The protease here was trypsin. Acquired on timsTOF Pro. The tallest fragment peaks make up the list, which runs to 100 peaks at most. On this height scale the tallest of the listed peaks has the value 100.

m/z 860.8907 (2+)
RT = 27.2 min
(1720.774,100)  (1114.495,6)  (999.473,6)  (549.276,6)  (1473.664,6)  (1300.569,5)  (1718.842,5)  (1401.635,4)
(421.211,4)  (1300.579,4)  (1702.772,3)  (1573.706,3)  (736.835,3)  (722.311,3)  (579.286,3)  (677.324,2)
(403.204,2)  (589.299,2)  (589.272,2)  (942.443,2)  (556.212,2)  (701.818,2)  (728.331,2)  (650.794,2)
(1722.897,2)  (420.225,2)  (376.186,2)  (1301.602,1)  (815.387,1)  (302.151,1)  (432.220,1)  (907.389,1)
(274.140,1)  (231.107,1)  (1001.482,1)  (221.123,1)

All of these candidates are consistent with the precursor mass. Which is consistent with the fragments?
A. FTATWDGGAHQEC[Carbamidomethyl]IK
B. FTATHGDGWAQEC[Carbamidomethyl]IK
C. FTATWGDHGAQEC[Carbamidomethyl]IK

Pick A, FTATWDGGAHQEC[Carbamidomethyl]IK. The number of matched b and y ions is 14 for A, 9 for B and 12 for C.

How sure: 0.99
What each peak is: 274.140 int(TAT) | 302.151 b3-18 | 403.204 b4-18 | 420.225 y3 | 421.211 b4 | 549.276 y4 | 589.272 b5-18 | 650.794 y11^2 | 677.324 y5 | 722.311 b6 | 728.331 y13-17^2 | 736.835 y13^2 | 907.389 b9 | 942.443 y8 | 999.473 y9 | 1114.495 y10 | 1300.569 y11 | 1401.635 y12 | 1573.706 y14 | 1720.774 parent